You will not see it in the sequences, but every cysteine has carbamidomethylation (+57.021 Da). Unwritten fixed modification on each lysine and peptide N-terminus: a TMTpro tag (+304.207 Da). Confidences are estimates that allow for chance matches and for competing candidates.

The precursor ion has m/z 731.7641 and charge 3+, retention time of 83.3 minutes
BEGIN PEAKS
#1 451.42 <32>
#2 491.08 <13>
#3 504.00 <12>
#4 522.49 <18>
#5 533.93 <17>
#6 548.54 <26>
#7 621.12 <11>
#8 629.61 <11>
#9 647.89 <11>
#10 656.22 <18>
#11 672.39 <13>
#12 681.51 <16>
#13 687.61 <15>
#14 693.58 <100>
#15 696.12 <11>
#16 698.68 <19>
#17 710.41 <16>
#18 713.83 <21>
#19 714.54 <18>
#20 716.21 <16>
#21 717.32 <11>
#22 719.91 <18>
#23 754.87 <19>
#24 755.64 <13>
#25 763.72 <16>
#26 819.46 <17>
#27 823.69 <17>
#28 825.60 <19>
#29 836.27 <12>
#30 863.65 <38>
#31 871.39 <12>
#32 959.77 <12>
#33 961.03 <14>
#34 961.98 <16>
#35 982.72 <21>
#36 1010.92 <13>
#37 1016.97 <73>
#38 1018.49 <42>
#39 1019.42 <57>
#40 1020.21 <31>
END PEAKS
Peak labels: 548.54 y2 +KP, 491.08 y3²⁺ +K, 621.12 y5²⁺ +EM, 823.69 b9²⁺, 693.58 b10³⁺ +K
Candidate: SDLYAVEMKKP - 0.55 or anything else - 0.45
Neutral mass: 2192.270 Da

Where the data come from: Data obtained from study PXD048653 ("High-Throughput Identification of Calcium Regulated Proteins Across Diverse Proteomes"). Origin (species): Homo sapiens. The protease here was trypsin. Which instrument and fragmentation? Orbitrap Eclipse and CID. Fragment masses are of low resolution, good to about 0.5 m/z.